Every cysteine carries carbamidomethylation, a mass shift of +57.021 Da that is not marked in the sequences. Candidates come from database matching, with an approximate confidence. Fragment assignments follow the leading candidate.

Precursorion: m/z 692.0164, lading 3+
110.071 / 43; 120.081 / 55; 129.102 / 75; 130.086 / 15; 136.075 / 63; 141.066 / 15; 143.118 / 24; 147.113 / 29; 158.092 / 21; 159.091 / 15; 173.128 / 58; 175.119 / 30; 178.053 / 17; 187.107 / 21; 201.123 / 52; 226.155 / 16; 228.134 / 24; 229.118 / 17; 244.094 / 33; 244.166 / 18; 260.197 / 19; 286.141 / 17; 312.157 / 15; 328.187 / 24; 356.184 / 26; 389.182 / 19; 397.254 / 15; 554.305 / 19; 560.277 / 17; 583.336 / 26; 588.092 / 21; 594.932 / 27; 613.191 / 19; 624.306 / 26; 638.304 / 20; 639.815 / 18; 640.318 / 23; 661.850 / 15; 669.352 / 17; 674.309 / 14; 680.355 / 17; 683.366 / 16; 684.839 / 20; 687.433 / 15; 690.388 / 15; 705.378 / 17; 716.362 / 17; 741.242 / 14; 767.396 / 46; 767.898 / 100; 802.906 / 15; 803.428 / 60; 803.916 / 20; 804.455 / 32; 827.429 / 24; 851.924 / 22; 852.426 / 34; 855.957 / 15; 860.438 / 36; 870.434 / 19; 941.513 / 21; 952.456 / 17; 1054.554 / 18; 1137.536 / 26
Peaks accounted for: y1+ +K at 147.11 | y2+ +L at 260.20 | y3+ +H at 397.25 | y4+ +W at 583.34 | y9++ at 554.31 | y13++ at 767.40 | y14++ +A at 802.91 | b3+ +[Formyl]-VDI at 356.18 | b6+ +NAP at 638.30 | b8+ +DV at 852.43 | b12++ at 640.32 | y1-H2O+ at 129.10 | y1-NH3+ at 130.09 | y5-H2O+ at 680.36 | a3+ at 328.19 | int(PDV) at 312.16 | imm(H) at 110.07 | imm(W) at 159.09
Sequence: [Formyl]-VDINAPDVDVRGPDWHLK (0.85); or none of these (0.15)
Modified residues: formylation on the N-terminus; Formula: C92H140N26O29; Calculated mass: 2073.0280 Da; Intensity explained: 28%; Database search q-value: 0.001; Observed mass: 2073.027 Da

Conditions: The biological source of the sample is Mus musculus. Sample details: material: keratinocytes; genotype: Cre-inducible TurboID-MAP3K1 transgenic. Cleavage enzyme: trypsin. Setup: Orbitrap Eclipse, HCD.